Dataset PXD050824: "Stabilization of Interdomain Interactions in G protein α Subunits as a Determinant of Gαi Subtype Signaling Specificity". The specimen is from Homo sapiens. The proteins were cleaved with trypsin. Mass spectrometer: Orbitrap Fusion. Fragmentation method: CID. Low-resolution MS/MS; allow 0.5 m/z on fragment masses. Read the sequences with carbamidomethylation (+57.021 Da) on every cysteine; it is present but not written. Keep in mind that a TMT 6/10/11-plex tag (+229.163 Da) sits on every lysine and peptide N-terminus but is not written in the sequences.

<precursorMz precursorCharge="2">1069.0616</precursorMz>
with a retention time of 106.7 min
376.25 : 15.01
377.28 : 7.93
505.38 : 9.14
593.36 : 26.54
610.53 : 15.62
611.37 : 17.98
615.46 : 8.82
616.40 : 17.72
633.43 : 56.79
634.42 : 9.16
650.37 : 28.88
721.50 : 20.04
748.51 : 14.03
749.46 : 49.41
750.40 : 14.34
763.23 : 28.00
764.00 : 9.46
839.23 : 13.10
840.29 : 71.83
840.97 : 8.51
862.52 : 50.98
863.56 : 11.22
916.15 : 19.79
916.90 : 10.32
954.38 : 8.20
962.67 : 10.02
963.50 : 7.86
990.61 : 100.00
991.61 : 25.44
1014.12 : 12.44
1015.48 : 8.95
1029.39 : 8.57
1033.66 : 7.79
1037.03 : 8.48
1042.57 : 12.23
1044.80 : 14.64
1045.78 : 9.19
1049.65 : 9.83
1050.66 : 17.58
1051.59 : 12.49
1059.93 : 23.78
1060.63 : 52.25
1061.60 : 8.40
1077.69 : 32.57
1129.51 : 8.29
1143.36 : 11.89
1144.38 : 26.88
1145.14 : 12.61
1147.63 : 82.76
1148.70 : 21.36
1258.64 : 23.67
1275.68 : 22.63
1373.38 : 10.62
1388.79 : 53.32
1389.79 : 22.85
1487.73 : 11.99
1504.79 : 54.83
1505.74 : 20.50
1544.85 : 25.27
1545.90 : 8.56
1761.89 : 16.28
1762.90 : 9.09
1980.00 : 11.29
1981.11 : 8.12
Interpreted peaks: 376.25 y1, 377.28 b1, 505.38 y2, 593.36 b3, 615.46 y3-H2O, 616.40 y3-NH3, 633.43 y3, 634.42 y3 M+1, 650.37 b4, 721.50 a5, 748.51 y4, 749.46 b5, 750.40 b5 M+1, 862.52 b6, 863.56 b6 M+1, 963.50 y6, 990.61 b7, 991.61 b7 M+1, 1042.57 y7-H2O, 1049.65 a8, 1059.93 precursor-H2O^2+, 1060.63 y7, 1061.60 y7 M+1, 1077.69 b8, 1147.63 y8, 1148.70 y8 M+1, 1258.64 y9-NH3, 1275.68 y9, 1388.79 y10, 1389.79 b11, 1487.73 b12-NH3 or y11, 1504.79 b12, 1505.74 b12 M+1, 1544.85 y12, 1545.90 y12 M+1, 1761.89 b14, 1762.90 b14 M+1
Interpretation: FSEGVLQSPSQDQEK [99%]
Molecular formula: C87[13C]8H151N21[15N]2O32 | Precursor mass error: -0.8 ppm | Share of listed intensity explained: 71% | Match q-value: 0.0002 | Organism: Homo sapiens | Measured neutral mass: 2136.109 Da